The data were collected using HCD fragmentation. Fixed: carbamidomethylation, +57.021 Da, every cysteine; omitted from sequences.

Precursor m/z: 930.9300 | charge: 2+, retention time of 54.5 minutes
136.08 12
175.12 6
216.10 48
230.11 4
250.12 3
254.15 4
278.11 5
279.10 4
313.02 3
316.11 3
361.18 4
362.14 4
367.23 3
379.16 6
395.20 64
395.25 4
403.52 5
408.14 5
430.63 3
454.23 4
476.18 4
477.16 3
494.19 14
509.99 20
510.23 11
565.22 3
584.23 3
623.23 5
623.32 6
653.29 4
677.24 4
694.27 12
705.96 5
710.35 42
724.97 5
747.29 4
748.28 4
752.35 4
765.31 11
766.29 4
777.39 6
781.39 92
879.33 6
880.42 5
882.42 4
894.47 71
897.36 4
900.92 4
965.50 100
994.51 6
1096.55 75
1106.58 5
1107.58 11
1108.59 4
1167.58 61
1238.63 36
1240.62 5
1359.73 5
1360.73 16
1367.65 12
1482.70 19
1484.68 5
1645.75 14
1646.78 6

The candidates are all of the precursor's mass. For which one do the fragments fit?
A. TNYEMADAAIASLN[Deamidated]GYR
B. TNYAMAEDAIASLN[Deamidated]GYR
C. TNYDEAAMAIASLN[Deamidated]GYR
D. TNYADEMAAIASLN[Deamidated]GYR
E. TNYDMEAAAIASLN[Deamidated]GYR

Which one? C, TNYDEAAMAIASLN[Deamidated]GYR.

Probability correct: 0.99
Fragment assignments:
136.08: Imm-Y
175.12: y1
216.10: b2
250.12: internal-NY-CO
278.11: internal-NY
279.10: internal-YD
316.11: internal-DEA
362.14: b3-NH3
379.16: b3
395.20: y3
408.14: internal-YDE
476.18: b4-H2O
477.16: b4-NH3
494.19: b4
510.23: y4
623.23: b5
623.32: y5
677.24: b6-NH3
694.27: b6
710.35: y6
747.29: b7-H2O
748.28: b7-NH3
765.31: b7
781.39: y7
879.33: b8-NH3
894.47: y8
965.50: y9
1096.55: y10
1167.58: y11
1238.63: y12
1367.65: y13
1482.70: y14
1645.75: y15